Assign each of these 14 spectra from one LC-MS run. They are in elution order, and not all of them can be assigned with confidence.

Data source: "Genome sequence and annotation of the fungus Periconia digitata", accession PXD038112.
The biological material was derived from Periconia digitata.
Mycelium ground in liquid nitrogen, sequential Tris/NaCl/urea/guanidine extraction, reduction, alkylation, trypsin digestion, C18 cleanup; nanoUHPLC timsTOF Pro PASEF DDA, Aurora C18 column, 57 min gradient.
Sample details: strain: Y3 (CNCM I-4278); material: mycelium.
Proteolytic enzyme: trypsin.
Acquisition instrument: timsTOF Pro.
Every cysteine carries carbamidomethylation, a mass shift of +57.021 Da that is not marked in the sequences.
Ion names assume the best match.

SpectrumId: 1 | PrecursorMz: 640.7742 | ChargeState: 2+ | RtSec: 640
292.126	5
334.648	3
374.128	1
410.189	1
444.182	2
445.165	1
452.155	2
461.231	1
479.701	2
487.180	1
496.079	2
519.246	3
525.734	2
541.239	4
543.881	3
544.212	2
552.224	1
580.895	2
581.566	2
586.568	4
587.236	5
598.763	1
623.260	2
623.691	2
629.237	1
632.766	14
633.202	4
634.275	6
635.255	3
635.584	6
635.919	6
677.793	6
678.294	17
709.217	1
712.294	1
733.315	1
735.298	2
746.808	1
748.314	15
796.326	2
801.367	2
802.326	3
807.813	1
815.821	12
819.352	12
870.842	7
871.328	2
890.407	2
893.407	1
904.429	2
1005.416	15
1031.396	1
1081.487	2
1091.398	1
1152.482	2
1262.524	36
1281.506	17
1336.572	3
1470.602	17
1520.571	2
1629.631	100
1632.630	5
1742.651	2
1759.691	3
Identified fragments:
ion	m/z
y5	519.246
y6 +D	634.275
y7 +N	748.314
y8 +A	819.352
y10 +DA	1005.416
y11 +F	1152.482
y8-NH3	802.326
b3-NH3	374.128
b4-H2O	444.182
b4-NH3	445.165
Possible sequences:
1) QFDAANDAGSER	0.99
Precursor mass error: -7.1 ppm | Organism: Periconia digitata

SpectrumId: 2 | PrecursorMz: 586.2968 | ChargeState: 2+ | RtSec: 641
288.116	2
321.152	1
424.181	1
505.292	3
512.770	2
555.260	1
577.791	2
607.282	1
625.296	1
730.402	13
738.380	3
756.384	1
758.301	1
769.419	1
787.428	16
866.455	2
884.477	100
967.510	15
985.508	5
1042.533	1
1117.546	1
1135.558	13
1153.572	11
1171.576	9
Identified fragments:
ion	m/z
y5	505.292
y7 +PQ	730.402
y8 +G	787.428
y9 +P	884.477
y10 +T	985.508
y11 +G	1042.533
b3 +EGT	288.116
y8-H2O	769.419
y9-H2O	866.455
y10-H2O	967.510
y11-H2O^2	512.770
b5-H2O	424.181
parent-NH3^2	577.791
parent	1171.576
Possible sequences:
1) EGTPGPQSGTLK	0.90
Precursor mass error: -7.7 ppm | Organism: Periconia digitata

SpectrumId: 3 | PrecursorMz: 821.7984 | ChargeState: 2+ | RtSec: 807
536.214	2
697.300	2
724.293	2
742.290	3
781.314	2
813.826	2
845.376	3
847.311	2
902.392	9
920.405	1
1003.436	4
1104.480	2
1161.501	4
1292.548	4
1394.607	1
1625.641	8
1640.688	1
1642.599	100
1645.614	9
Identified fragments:
ion	m/z
y6	847.311
parent	1642.599
Possible sequences:
1) CKDYNDDYMMCK	0.60

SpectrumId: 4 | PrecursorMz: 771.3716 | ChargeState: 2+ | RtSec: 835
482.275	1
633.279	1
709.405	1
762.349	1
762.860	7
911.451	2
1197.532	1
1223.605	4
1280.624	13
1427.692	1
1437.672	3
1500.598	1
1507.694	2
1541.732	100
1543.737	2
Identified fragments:
ion	m/z
y4	482.275
y6 +QV	709.405
y11	1223.605
y12 +G	1280.624
y13 +F	1427.692
parent-NH3^2	762.860
parent	1541.732
Possible sequences:
1) NFGPSQSDQVHGIR	0.90
Precursor mass error: -6.2 ppm | Organism: Periconia digitata

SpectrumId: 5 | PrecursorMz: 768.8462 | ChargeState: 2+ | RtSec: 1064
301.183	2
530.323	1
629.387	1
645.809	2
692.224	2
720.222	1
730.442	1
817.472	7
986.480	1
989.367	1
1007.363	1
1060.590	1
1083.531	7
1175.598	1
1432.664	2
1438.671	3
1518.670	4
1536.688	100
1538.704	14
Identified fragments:
ion	m/z
y3 +PGK	301.183
y5 +TK	530.323
y6 +V	629.387
y7 +T	730.442
y8 +S	817.472
y10 +GW	1060.590
y11 +D	1175.598
y12^2 +D	645.809
b6	720.222
b9 +STV	1007.363
b9-H2O	989.367
a6	692.224
parent	1536.688
Possible sequences:
1) MDDDGWSTVTKPGK	0.90
Precursor mass error: -9.6 ppm | Organism: Periconia digitata

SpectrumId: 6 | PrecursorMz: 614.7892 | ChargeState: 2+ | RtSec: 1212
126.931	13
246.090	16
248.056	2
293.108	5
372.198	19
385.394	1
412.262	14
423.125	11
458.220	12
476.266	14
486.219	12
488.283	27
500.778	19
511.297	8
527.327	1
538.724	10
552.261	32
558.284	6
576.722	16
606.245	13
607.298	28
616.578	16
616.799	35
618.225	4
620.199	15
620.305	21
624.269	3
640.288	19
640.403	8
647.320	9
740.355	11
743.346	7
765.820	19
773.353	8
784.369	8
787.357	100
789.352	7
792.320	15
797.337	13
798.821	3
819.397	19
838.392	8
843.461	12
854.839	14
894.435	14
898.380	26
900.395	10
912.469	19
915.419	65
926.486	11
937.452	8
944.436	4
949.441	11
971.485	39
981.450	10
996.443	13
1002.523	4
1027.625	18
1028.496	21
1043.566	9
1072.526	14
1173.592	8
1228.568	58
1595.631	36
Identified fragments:
ion	m/z
y5	640.288
y6 +F	787.357
y7 +Q	915.419
y8 +I	1028.496
y7-NH3	898.380
Possible sequences:
1) EAIQFYDSQK	0.90
Precursor mass error: -10.8 ppm | Organism: Periconia digitata

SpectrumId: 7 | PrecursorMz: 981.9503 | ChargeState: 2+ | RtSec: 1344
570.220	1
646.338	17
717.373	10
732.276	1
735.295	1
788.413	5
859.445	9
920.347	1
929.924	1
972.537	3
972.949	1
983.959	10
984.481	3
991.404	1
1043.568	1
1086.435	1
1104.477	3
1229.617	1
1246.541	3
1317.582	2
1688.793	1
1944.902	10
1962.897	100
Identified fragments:
ion	m/z
y6	646.338
y7 +A	717.373
y8 +A	788.413
y9 +A	859.445
y10 +L	972.537
y11 +A	1043.568
y13 +DA	1229.617
b9	920.347
b10 +A	991.404
b11 +L	1104.477
b13 +AA	1246.541
b14 +A	1317.582
y19-NH3^2	929.924
parent-H2O^2	972.949
Possible sequences:
1) STSNSEQDAALAAAPSDLSK	0.90
Precursor mass error: -16.2 ppm | Organism: Periconia digitata

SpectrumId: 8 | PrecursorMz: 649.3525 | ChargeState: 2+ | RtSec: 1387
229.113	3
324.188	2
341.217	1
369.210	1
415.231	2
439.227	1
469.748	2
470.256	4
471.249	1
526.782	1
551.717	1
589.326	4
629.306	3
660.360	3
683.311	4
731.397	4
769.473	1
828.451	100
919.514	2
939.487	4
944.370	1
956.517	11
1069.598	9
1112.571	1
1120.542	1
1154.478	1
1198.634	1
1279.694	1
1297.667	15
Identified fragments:
ion	m/z
y5	589.326
y6 +A	660.360
y7 +A	731.397
y8 +P	828.451
y9 +Q	956.517
y10 +L	1069.598
b2 +EV	229.113
b4 +LQ	470.256
y9-NH3	939.487
y9-H2O^2	469.748
y10-NH3^2	526.782
b3-H2O	324.188
int VLQ	341.217
Possible sequences:
1) EVLQPAAEVVSR	0.98
Precursor mass error: -10.3 ppm | Organism: Periconia digitata

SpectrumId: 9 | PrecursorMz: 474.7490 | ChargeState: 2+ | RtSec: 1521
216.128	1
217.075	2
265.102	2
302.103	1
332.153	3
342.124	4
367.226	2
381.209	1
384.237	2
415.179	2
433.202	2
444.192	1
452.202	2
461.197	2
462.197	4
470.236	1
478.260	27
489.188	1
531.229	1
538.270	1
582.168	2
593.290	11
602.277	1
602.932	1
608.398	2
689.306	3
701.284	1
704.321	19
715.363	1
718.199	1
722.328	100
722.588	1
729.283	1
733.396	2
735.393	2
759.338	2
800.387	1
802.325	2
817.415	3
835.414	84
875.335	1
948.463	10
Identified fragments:
ion	m/z
y3 +FSK	381.209
y4 +P	478.260
y5 +D	593.290
y6 +E	722.328
y7 +I	835.414
b6	715.363
y6-H2O	704.321
y7-H2O	817.415
int EDP	342.124
Possible sequences:
1) IIEDPFSK	0.99
Precursor mass error: -13.6 ppm | Organism: Periconia digitata

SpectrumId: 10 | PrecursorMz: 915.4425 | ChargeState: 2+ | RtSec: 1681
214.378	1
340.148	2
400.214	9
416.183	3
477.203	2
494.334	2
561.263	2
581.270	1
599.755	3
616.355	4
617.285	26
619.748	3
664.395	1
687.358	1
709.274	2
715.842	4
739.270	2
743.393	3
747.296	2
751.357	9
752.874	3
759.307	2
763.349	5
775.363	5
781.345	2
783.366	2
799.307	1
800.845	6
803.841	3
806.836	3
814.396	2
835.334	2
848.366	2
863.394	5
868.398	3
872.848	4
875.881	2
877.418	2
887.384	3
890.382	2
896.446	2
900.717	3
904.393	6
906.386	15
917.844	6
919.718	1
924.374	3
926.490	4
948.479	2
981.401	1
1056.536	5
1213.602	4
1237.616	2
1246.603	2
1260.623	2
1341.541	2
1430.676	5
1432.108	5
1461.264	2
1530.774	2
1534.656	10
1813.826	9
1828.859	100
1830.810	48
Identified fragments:
ion	m/z
y5	617.285
y8 +PIV	926.490
y12	1430.676
y12^2	715.842
y13^2 +A	751.357
b4	400.214
b7 +PDY	775.363
b8 +E	904.393
b11 +PIV	1213.602
b8-NH3	887.384
Possible sequences:
1) TQVAPDYEPIVPTDER	0.90
Precursor mass error: -7.6 ppm | Organism: Periconia digitata

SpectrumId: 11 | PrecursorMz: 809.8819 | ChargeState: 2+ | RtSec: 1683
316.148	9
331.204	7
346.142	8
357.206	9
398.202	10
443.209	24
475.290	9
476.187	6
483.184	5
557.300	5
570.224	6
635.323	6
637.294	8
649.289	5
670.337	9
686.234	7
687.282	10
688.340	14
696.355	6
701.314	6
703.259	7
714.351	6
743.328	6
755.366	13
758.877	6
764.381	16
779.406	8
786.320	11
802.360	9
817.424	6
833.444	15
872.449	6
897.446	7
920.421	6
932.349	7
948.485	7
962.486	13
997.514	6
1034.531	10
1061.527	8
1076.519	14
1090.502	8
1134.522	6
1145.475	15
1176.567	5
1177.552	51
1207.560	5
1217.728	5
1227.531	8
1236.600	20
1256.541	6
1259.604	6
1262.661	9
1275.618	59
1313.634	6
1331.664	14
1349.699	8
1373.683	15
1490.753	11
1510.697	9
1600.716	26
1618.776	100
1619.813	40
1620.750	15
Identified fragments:
ion	m/z
y7	833.444
y9 +NN	1061.527
y10 +D	1176.567
y11 +V	1275.618
b4	443.209
b7 +DNN	786.320
b10 +MEV	1145.475
b11-NH3	1227.531
a3	316.148
Possible sequences:
1) DEVVDNNMEVVEVK	0.90
Precursor mass error: -3.9 ppm | Organism: Periconia digitata

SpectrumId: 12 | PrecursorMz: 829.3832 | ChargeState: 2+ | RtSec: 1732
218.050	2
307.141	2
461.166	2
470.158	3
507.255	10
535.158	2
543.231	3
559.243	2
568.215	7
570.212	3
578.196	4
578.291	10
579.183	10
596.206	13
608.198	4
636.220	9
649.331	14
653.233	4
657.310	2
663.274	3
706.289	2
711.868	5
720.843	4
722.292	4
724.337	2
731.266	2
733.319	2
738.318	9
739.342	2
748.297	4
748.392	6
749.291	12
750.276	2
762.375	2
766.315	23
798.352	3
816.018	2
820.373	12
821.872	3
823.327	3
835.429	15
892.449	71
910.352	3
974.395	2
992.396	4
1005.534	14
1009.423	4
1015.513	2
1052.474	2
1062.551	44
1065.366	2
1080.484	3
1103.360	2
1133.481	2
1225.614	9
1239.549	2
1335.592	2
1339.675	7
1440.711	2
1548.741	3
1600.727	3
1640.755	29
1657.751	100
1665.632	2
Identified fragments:
ion	m/z
y2 +CK	307.141
y4 +SL	507.255
y5 +A	578.291
y6 +A	649.331
y7 +V	748.392
y8 +S	835.429
y9 +G	892.449
y10 +I	1005.534
y11 +G	1062.551
y12 +Y	1225.614
y13 +N	1339.675
y14 +T	1440.711
y14^2	720.843
y15 +C	1600.727
b5	596.206
b6 +G	653.233
b7 +I	766.315
b8 +G	823.327
b9 +S	910.352
b10 +V	1009.423
b11 +A	1080.484
b5-H2O	578.196
b5-NH3	579.183
b7-H2O	748.297
b7-NH3	749.291
b10-NH3	992.396
b12-H2O	1133.481
a5	568.215
a7	738.318
a11	1052.474
parent-H2O^2	820.373
parent	1657.751
Possible sequences:
1) GCTNYGIGSVAASLCK	0.99
Precursor mass error: -4.9 ppm | Organism: Periconia digitata

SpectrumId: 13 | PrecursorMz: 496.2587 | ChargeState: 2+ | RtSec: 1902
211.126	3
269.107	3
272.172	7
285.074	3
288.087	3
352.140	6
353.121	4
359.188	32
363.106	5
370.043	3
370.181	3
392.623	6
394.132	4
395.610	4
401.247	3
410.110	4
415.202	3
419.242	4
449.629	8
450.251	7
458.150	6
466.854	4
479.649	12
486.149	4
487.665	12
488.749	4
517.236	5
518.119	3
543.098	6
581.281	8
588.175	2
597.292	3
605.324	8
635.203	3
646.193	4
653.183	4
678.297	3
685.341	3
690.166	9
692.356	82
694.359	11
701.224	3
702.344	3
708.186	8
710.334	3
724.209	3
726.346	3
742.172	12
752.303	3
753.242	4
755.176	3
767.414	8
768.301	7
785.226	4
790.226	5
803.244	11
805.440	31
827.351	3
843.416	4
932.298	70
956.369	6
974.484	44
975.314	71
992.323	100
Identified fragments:
ion	m/z
y3 +PDK	359.188
y5 +FV	605.324
y6 +S	692.356
y7 +L	805.440
a2	272.172
Possible sequences:
1) WLSFVPDK	0.95
Precursor mass error: -14.7 ppm | Organism: Periconia digitata

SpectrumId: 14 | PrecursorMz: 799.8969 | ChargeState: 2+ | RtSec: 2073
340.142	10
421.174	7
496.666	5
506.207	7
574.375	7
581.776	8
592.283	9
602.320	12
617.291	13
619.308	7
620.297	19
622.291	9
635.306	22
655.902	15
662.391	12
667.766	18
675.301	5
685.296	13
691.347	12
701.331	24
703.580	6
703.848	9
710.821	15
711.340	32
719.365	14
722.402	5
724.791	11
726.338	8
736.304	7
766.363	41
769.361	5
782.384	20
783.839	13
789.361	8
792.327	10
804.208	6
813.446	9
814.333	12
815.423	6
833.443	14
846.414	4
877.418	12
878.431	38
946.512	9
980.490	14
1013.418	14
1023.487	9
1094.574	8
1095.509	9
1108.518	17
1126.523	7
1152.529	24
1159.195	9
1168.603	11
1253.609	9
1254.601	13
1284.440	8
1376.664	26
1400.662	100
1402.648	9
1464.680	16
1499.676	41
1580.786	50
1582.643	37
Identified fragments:
ion	m/z
y5	506.207
y7 +FI	766.363
y10 +DTL	1095.509
y11 +G	1152.529
y12 +T	1253.609
y13 +F	1400.662
b6	619.308
b8 +TL	833.443
b9 +F	980.490
b8-H2O	815.423
Possible sequences:
1) VVFTGDTLFIGGCGR	0.99
Precursor mass error: -8.1 ppm | Organism: Periconia digitata